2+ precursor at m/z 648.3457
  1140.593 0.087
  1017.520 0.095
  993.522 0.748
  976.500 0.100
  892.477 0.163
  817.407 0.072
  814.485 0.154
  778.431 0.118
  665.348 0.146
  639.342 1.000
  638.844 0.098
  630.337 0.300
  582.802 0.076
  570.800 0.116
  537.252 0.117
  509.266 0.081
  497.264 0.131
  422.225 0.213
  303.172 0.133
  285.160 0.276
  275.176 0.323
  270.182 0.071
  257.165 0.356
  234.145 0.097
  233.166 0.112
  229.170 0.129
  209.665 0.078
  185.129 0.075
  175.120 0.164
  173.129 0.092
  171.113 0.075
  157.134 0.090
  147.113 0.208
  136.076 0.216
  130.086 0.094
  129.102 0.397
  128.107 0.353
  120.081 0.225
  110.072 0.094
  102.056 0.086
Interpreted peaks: [(147.113, "y1 +K"), (234.145, "y2 +S"), (422.225, "y4 +TS"), (537.252, "y5 +D"), (665.348, "y6 +K"), (778.431, "y7 +L"), (892.477, "y8 +N"), (993.522, "y9 +T"), (497.264, "y9++"), (1140.593, "y10 +F"), (570.800, "y10++"), (303.172, "b2 +(ac)-LF"), (129.102, "y1-H2O"), (130.086, "y1-NH3"), (976.500, "y9-NH3"), (285.160, "b2-H2O"), (128.107, "a1"), (275.176, "a2"), (639.342, "precursor-H2O++"), (120.081, "F immonium")]
Rank 1: (ac)-LFTNLKDTSSK (0.99)
Elemental formula: C57H94N14O20 | Precursor mass error: -0.0 ppm | Matched intensity: 67% | From protein: Cyclin-G-associated kinase (GAK, O14976) | Position in protein: 385-395 | Organism: Homo sapiens | Order taken from the database: T8-S9

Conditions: Sample from Homo sapiens. The sample: material: cultured breast cancer cells. Digest: trypsin. The fragmentation method was HCD.